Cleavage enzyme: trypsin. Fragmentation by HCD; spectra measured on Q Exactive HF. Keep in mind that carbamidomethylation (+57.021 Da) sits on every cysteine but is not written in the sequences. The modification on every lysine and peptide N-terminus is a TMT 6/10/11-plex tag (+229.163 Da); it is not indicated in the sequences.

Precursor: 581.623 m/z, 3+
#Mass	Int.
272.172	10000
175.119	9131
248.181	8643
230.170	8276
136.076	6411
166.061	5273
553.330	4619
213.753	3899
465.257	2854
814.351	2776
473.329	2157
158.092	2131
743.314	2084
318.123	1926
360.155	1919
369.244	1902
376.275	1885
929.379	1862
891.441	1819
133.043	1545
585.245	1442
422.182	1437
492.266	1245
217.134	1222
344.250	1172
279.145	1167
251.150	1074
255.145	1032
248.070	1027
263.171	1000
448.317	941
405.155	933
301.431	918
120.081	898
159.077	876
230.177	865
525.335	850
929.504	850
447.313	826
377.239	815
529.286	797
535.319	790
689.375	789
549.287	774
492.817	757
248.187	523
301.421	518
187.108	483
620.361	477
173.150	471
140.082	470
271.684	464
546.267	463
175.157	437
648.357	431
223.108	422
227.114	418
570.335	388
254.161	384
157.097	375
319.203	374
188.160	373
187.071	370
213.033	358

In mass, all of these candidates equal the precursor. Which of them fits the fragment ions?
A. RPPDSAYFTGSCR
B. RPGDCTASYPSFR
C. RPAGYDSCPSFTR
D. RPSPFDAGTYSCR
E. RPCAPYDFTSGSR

It is D, RPSPFDAGTYSCR.

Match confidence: 0.99
Fragment annotation:
ion	m/z
y1	175.119
y3	422.182
y4	585.245
y6	743.314
y7	814.351
y8	929.379
b6	929.504
b6²⁺	465.257
b8²⁺	529.286
y1-NH3	158.092
y2-NH3	318.123
y3-NH3	405.155
b3-NH3	553.330
b7-NH3²⁺	492.266
PFD internal	360.155
imm. F	120.081
imm. C(cam)	133.043
imm. Y	136.076
cleaved tag	230.170